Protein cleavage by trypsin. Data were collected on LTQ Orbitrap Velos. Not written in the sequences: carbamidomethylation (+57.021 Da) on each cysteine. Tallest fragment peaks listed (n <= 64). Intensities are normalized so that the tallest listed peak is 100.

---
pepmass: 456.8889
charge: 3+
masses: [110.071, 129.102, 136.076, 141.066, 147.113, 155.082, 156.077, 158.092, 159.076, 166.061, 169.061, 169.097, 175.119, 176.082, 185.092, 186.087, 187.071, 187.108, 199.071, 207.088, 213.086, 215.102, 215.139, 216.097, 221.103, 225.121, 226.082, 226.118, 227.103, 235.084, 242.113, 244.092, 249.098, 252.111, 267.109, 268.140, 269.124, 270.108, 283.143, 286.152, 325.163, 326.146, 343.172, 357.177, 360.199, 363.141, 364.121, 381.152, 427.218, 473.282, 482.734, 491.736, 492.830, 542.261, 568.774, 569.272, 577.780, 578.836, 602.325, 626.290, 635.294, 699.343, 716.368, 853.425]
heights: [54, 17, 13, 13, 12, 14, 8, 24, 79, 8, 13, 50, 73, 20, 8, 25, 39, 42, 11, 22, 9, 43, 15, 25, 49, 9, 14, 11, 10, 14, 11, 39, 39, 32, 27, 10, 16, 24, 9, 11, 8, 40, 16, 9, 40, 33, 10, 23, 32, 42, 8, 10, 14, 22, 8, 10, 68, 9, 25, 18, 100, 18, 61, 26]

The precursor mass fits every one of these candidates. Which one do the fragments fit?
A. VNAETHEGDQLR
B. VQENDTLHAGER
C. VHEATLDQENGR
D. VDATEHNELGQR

D fits best.

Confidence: 99%
Marked peaks: y11^2 at 635.29, internal DA-28 at 159.08, y1 at 175.12, y10^2 at 577.78, y6 at 716.37, immonium H at 110.07, b2 at 215.10, y4 at 473.28, a2 at 187.11, y3 at 360.20, internal EH-18 at 249.10, internal DA at 187.07, internal NE at 244.09, internal EHN-18 at 363.14, internal HN at 252.11, y7^2 at 427.22, internal EH at 267.11, y7 at 853.43, internal GQ at 186.09, y5 at 602.33, internal NE-28 at 216.10, y1-17 at 158.09, internal EHN at 381.15, y9^2 at 542.26, y11-18^2 at 626.29, y6-17 at 699.34, y3-17 at 343.17, internal NE-18 at 226.08, y2-17 at 286.15, y8^2 at 491.74, y10-17^2 at 569.27, internal NEL at 357.18, y10-18^2 at 568.77, y8-18^2 at 482.73